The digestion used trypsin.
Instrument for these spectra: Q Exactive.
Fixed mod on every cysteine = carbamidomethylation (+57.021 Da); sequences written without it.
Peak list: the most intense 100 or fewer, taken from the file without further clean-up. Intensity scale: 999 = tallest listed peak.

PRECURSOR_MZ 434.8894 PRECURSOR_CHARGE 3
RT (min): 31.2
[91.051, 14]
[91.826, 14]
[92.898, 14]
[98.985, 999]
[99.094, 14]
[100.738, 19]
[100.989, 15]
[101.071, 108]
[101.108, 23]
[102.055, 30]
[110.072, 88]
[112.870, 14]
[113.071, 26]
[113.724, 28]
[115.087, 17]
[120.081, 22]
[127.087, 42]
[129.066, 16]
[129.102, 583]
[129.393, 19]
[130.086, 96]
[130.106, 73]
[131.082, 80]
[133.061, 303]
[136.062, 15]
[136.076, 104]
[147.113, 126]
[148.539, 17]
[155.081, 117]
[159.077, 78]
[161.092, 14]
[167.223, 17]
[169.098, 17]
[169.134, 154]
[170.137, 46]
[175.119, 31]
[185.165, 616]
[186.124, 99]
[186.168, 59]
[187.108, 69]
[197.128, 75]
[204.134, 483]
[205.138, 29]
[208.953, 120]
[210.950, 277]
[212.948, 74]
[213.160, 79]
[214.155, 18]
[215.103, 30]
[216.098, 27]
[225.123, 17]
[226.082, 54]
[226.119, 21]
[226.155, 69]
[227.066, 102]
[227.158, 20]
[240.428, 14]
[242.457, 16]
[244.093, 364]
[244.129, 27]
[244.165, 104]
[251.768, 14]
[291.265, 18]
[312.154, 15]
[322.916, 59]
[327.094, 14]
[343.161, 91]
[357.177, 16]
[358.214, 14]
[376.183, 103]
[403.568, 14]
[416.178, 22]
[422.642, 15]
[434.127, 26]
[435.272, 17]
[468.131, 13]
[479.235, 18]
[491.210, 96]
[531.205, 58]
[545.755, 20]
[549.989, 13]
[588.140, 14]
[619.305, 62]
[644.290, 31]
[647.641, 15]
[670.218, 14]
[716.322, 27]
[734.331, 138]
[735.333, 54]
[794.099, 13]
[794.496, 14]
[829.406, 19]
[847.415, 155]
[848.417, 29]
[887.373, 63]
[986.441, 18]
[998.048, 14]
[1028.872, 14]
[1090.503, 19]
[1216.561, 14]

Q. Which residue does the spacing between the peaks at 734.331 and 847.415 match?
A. The observed gap, 113.084, agrees with the residue mass of leucine or isoleucine (L/I), 113.084.

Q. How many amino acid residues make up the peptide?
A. It contains 12 residues.

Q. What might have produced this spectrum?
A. LVDQIDKDGDGK (99%)

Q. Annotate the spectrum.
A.
- imm(Q), 101.071
- imm(K), 101.108
- y1-H2O, 129.102
- y1-NH3, 130.086
- y1-H2O 13C, 130.106
- y1, 147.113
- a2, 185.165
- y2-H2O, 186.124
- a2 13C, 186.168
- y2-NH3, 187.108
- y2, 204.134
- y2 13C, 205.138
- b2, 213.160
- int. VDQ, 343.161
- int. DQI, 357.177
- y4, 376.183
- int. DKDG, 416.178
- y9-H2O 2+, 479.235
- y5, 491.210
- y10 2+, 545.755
- y6, 619.305
- y7-H2O, 716.322
- y7, 734.331
- y7 13C, 735.333
- y8-H2O, 829.406
- y8, 847.415
- y8 13C, 848.417
- y10, 1090.503

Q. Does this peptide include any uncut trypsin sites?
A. Total missed: 1 (after K7).